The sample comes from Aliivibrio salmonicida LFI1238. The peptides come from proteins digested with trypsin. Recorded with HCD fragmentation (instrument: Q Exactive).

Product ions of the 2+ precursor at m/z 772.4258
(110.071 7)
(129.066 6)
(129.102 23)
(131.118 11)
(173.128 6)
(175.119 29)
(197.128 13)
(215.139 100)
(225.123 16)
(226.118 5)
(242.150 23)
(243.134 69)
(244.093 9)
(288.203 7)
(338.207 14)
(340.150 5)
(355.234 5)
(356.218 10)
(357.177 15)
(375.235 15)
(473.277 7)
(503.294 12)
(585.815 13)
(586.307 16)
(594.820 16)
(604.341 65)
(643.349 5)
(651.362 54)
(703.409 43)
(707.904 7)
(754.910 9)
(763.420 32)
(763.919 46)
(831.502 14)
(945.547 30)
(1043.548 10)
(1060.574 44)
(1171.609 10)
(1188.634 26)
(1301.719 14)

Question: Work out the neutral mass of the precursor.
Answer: 1542.837 Da; that is (m/z − 1.00728) times 2.

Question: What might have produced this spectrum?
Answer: EILQDNKVTQSLR [0.99]

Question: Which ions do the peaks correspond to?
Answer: y1 +R (175.119), y2 +L (288.203), y3 +S (375.235), y4 +Q (503.294), y5 +T (604.341), y6 +V (703.409), y7 +K (831.502), y8 +N (945.547), y8(2+) (473.277), y9 +D (1060.574), y10 +Q (1188.634), y10(2+) (594.820), y11 +L (1301.719), y11(2+) (651.362), y12(2+) +I (707.904), b2 +EI (243.134), b3 +L (356.218), y9-NH3 (1043.548), y10-NH3 (1171.609), y10-H2O(2+) (585.815), y10-NH3(2+) (586.307), b2-H2O (225.123), b3-H2O (338.207), a2 (215.139), precursor-H2O(2+) (763.420), precursor-NH3(2+) (763.919), int(LQ) (242.150), int(QD) (244.093), int(ILQ) (355.234), int(LQD) (357.177)

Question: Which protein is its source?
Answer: Chaperone protein HtpG (htpG, B6EHJ9), residues 344 to 356.

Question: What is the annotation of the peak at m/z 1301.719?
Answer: Peak m/z 1301.719 -> y11: the last 11 residues (LQDNKVTQSLR), charge 1+.

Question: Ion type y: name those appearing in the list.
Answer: y1, y2, y3, y4, y5, y6, y7, y8, y9, y10, y11 and y12.

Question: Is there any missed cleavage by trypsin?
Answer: Missed cleavages: 1; C-terminal to K7.